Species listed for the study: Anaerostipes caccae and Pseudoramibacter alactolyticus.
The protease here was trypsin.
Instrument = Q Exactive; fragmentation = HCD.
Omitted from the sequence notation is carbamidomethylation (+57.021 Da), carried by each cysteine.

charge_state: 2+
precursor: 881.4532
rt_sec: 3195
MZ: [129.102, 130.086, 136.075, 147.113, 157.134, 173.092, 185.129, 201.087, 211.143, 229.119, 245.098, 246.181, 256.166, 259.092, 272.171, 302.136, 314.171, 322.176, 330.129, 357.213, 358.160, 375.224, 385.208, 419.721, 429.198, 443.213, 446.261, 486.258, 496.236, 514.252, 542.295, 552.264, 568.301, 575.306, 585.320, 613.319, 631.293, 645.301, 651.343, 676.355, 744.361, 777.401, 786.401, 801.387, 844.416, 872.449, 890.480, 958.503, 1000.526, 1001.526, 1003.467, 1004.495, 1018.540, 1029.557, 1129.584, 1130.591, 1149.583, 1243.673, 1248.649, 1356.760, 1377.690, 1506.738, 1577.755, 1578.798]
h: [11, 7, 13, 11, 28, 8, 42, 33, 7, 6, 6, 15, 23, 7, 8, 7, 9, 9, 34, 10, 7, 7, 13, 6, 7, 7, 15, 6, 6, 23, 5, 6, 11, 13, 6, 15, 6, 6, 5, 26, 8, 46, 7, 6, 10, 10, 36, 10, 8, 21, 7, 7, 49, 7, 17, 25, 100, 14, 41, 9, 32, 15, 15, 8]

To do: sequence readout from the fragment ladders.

The 2+ precursor ion, m/z 881.4532, has neutral mass 1760.892 Da.

For the y series, read from the C-terminus and start from water plus a proton (19.018):
y1 147.113: +128.095 = K
y2 246.181: +99.068 = V
y3 375.224: +129.043 = E
y4 446.261: +71.037 = A
y5 575.306: +129.045 = E
y6 676.355: +101.049 = T
y7 777.401: +101.046 = T
y8 890.480: +113.079 = L/I
y9 1018.540: +128.060 = Q
y10 1149.583: +131.043 = M
y11 1248.649: +99.066 = V
y12 1377.690: +129.041 = E
y13 1506.738: +129.048 = E
From: last y ion; to: whole peptide (MH+); difference: 255.16 = a gap (could be R + V, in either order)

With a proton (1.007) as the starting point, the b ladder from the N-terminus reads:
b2 185.129: +184.122 = a gap (could be A + L/I, in either order)
b3 256.166: +71.037 = A
b4 385.208: +129.042 = E
b5 514.252: +129.044 = E
b6 613.319: +99.067 = V
b7 744.361: +131.042 = M

Combined: [184.122 Da]AEEVMQLTTEAEVK. These steps give only the mass of each gap. Leu and Ile weigh the same, so both are written L.

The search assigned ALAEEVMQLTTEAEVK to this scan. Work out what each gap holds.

The gap of 184.122 is AL, calculated 184.121.
Peptide mass: 1760.887 Da (calculated).

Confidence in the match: 99%
Fragment matches: y(1)-H2O at 129.102 | y(1)-NH3 at 130.086 | y(1) at 147.113 | a(2) at 157.134 | int(AE-CO) at 173.092 | b(2) at 185.129 | int(AE) at 201.087 | int(EV) at 229.119 | y(2) at 246.181 | b(3) at 256.166 | int(EE) at 259.092 | int(TEA) at 302.136 | int(LAE) at 314.171 | int(AEE) at 330.129 | y(3)-H2O at 357.213 | int(EEV) at 358.160 | y(3) at 375.224 | b(4) at 385.208 | int(AEEV) at 429.198 | int(LAEE) at 443.213 | y(4) at 446.261 | a(5) at 486.258 | b(5)-H2O at 496.236 | b(5) at 514.252 | y(5) at 575.306 | b(6) at 613.319 | y(6) at 676.355 | b(7) at 744.361 | y(7) at 777.401 | precursor-H2O^2 at 872.449 | y(8) at 890.480 | y(9)-H2O at 1000.526 | y(9) at 1018.540 | y(10) at 1149.583 | y(11) at 1248.649 | y(12) at 1377.690 | y(13) at 1506.738